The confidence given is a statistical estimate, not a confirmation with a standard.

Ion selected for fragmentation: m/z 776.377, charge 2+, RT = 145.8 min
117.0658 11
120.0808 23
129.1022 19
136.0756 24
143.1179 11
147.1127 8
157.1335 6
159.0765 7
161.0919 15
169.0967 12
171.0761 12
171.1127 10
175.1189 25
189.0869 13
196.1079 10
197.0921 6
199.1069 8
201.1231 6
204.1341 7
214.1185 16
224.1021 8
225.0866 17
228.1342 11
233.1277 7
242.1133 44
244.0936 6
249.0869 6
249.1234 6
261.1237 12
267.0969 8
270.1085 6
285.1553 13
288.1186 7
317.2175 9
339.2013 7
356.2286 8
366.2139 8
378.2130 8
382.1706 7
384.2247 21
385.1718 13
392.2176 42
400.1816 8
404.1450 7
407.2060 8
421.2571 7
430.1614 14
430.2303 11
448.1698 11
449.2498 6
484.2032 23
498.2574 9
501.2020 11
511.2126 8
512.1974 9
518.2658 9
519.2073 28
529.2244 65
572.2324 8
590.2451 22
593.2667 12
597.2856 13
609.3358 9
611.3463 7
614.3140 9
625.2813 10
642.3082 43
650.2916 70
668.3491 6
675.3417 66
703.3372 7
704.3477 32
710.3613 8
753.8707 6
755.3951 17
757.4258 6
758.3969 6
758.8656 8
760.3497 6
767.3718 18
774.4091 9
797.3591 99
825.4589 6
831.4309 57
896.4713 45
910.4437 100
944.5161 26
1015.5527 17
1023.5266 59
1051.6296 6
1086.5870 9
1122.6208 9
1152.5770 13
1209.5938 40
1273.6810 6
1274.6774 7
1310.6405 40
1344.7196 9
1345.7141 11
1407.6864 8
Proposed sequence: [+57.0215]-SPTGEIIFGGETMR
Confidence: low
Neutral mass: 1550.739 Da
Ion assignments: 117.0658 -> a1, 120.0808 -> imm(F), 159.0765 -> TG internal, 171.1127 -> PT-CO internal, 175.1189 -> y1, 199.1069 -> PT internal, 214.1185 -> a2, 224.1021 -> b2-H2O, 242.1133 -> b2, 244.0936 -> GGE internal, 270.1085 -> TGE-H2O internal, 288.1186 -> TGE internal, 382.1706 -> b4-H2O, 385.1718 -> PTGE internal, 400.1816 -> b4, 407.2060 -> y3, 498.2574 -> PTGEI internal, 511.2126 -> b5-H2O, 529.2244 -> b5, 593.2667 -> y5, 614.3140 -> a6, 642.3082 -> b6, 650.2916 -> y6, 704.3477 -> y13++, 755.3951 -> b7, 767.3718 -> precursor-H2O++, 797.3591 -> y7, 910.4437 -> y8, 1023.5266 -> y9, 1152.5770 -> y10, 1209.5938 -> y11, 1310.6405 -> y12, 1407.6864 -> y13

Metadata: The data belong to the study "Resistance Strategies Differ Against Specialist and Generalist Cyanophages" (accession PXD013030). The sample: organism: Synechococcus; treatment: cyanophage infection. Enzymatic digestion was performed using trypsin. Instrument = Q Exactive; fragmentation = HCD.